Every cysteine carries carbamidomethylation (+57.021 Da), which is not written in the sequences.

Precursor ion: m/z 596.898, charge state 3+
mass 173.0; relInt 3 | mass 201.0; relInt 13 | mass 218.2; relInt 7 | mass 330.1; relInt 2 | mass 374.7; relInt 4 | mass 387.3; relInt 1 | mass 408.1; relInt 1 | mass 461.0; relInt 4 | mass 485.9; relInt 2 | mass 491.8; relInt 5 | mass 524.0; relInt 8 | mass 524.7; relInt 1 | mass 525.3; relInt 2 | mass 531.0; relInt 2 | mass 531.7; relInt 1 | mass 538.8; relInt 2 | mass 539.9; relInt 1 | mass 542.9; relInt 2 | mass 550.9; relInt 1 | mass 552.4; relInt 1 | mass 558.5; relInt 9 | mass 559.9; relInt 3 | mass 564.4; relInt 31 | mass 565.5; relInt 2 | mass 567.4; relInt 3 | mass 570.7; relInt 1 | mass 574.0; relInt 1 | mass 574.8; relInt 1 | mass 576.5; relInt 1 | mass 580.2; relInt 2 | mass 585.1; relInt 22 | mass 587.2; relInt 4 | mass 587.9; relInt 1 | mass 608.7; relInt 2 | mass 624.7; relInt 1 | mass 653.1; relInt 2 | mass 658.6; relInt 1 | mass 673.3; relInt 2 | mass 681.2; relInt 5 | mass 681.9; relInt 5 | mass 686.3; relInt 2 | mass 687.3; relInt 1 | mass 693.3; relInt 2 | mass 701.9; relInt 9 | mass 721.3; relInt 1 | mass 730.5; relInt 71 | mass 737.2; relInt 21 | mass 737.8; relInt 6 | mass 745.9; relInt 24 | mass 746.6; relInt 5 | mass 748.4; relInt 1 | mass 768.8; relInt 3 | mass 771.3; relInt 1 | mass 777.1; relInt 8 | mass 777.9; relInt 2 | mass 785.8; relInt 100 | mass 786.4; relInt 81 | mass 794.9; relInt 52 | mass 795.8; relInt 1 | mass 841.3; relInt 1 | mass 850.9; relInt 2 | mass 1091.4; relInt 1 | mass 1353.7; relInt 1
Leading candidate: AEEGGES(+79.97)EGDASEKDAK
Certainty: secure
Modifications: phosphorylation on S7; Matched intensity: 60%; Protein's organism: Mus musculus; Observed mass: 1787.672 Da; Stretches of unproven order: A1-E2, G5-E6, S7-D10, A11-D15, A16-K17
Peak labels: 173.0 [a2], 201.0 [b2], 218.2 [y2], 374.7 [y7(2+)], 559.9 [y11-H3PO4(2+)], 564.4 [p-H3PO4(3+)], 608.7 [y11(2+)], 653.1 [y13-H3PO4(2+)], 681.2 [y14-H3PO4(2+)], 701.9 [y13(2+)], 730.5 [y14(2+)], 737.2 [b15-H3PO4(2+)], 745.9 [y15-H3PO4(2+)], 777.1 [b15-H2O(2+)], 786.4 [b15(2+)], 794.9 [y15(2+)]

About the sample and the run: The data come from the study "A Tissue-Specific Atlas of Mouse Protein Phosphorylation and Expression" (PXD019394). This sample is of Mus musculus origin. Proteolytic enzyme: trypsin. Instrument: LTQ Orbitrap (fragmentation by CID). Fragment m/z values are accurate only to about 0.5.